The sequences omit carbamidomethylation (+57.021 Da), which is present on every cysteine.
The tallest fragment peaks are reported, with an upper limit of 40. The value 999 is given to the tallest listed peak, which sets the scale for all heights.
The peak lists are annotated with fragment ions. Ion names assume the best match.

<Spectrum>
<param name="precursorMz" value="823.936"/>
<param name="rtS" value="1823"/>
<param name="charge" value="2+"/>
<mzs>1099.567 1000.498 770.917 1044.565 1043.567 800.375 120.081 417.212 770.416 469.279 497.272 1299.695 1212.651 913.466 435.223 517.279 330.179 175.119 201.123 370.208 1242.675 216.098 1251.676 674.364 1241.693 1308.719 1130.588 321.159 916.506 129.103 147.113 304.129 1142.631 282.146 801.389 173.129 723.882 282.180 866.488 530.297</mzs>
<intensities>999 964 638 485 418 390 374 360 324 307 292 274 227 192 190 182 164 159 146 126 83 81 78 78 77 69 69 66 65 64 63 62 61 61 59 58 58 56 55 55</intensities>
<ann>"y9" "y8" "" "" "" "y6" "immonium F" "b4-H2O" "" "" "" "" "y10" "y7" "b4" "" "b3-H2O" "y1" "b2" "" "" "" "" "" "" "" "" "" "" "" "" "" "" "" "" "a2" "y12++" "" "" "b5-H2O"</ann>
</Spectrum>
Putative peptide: LSFSIVSLCNHLTR, high
Modified residues: only the fixed ones
Monoisotopic mass: 1645.8610 Da
Intensity explained: 51%
Protein: Death-associated protein kinase 2 (DAPK2, Q9UIK4)
Residues: 317-330
Organism: Homo sapiens
Measured neutral mass: 1645.857 Da

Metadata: This sample is of Homo sapiens origin. Sample details: run type: fraction series; strain: MHCC97H; material: cells; health: hepatocellular carcinoma; method: Q Exactive, data-dependent LC-MS/MS; fraction: fraction 21. The technique used to fragment the peptides was HCD.